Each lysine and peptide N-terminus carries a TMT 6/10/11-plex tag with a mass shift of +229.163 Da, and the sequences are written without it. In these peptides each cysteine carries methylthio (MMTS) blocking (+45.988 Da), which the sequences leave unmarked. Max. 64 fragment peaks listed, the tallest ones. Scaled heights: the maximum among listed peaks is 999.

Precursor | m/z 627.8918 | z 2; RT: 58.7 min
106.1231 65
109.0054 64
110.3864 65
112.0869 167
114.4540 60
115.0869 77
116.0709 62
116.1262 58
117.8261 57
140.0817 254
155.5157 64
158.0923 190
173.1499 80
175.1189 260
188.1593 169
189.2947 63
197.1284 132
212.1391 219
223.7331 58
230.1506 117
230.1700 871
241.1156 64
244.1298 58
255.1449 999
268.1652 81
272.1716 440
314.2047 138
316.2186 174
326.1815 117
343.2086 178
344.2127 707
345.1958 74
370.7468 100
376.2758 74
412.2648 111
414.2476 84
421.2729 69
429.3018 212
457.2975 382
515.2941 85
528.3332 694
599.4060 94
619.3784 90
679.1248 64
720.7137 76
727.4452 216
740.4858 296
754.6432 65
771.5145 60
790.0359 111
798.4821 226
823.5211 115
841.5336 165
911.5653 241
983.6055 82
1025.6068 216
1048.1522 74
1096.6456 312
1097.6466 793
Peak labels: imm(R-NH3) 112.0869, y1-NH3 158.0923, y1 175.1189, tag ion 230.1700, int TAA 244.1298, y2-NH3 255.1449, y2 272.1716, int VLT 314.2047, a1 316.2186, y3-NH3 326.1815, y3 343.2086, b1 344.2127, y4 414.2476, a2 429.3018, b2 457.2975, y5 515.2941, b3 528.3332, parent-NH3++ 619.3784, y7 727.4452, b5 740.4858, y8 798.4821, b6-H2O 823.5211, b6 841.5336, y9 911.5653, b8 983.6055
Sequence: NLAVLTAAPR
P(correct): 0.99
Modified residues: only the fixed ones | Chemical formula: C53[13C]4H100N15[15N]O15 | Calculated mass: 1253.7659 Da | Precursor mass error: +2.5 ppm | Source protein: Amine oxidase (AOC3, A0A5F9DI44) | Residues: 207-216 | Protein's organism: Oryctolagus cuniculus | Stretches of unproven order: V4-L5

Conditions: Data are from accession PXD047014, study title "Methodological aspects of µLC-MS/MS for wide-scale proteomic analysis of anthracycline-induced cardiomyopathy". Taxon: Oryctolagus cuniculus. Sample details: strain: New Zealand White; material: left ventricular myocardium; tmt channels: daunorubicin-treated and saline control, 3 animals each. The protease used was trypsin. The fragmentation method was HCD, and the measurements were made on Q Exactive.